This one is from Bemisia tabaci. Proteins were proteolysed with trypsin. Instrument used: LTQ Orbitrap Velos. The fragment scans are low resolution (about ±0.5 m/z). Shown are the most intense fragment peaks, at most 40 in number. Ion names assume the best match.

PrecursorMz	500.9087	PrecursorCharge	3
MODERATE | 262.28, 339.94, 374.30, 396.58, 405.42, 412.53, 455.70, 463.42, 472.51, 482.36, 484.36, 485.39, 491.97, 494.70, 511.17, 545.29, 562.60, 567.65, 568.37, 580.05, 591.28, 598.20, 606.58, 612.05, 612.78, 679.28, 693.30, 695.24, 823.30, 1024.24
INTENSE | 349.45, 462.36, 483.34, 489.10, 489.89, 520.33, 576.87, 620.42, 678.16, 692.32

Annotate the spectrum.
262.28: y2
349.45: y3
462.36: y4
591.28: y5
678.16: y6
339.94: y6++
405.42: y7++
545.29: b5
692.32: b6
823.30: b7
412.53: b7++
455.70: b8++
520.33: b9++
576.87: b10++
620.42: b11++
463.42: y4 M+1
679.28: y6 M+1
693.30: b6 M+1

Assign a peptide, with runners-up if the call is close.
1) KMGDLFMSELSSR | 99%

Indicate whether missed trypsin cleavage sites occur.
n = 1; after K1.